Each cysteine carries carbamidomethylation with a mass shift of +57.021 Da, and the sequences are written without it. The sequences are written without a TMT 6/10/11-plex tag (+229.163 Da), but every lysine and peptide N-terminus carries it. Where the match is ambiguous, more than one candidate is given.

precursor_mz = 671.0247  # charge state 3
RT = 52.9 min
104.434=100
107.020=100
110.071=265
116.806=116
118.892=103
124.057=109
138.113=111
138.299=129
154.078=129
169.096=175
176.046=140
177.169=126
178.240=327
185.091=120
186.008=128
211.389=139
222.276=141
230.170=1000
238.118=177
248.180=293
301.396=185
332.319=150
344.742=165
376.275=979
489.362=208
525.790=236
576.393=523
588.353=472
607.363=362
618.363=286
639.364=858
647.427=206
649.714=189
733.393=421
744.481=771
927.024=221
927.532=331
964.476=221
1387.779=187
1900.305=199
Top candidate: STSIDSGSSESPASLK
Estimated confidence: very high
PTMs: only the fixed ones | Elemental formula: C78[13C]8H145N19[15N]2O33 | Matched intensity: 42% | Protein: Intersectin 1 (ITSN1, A0ABI7YSG7) | Taxon: Felis catus | Neutral mass: 2010.052 Da | Order taken from the database: S1-I4, S6-S8, S9-S11
Peaks accounted for: cleaved tag = 230.17, y1 = 376.28, y2 = 489.36, y3 = 576.39, b4 = 618.36, y4 = 647.43, b5 = 733.39, y5 = 744.48, b8 = 964.48

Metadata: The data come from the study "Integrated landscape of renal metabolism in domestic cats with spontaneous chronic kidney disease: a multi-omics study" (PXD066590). Species of origin: Felis catus. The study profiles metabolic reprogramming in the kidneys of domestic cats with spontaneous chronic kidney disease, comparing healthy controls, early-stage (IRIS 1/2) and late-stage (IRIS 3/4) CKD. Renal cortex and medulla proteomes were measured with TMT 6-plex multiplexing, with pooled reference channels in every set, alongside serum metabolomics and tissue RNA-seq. Sample conditions: material: kidney cortex. Protease for the digest: trypsin. The mass spectrometer was Orbitrap Fusion Lumos.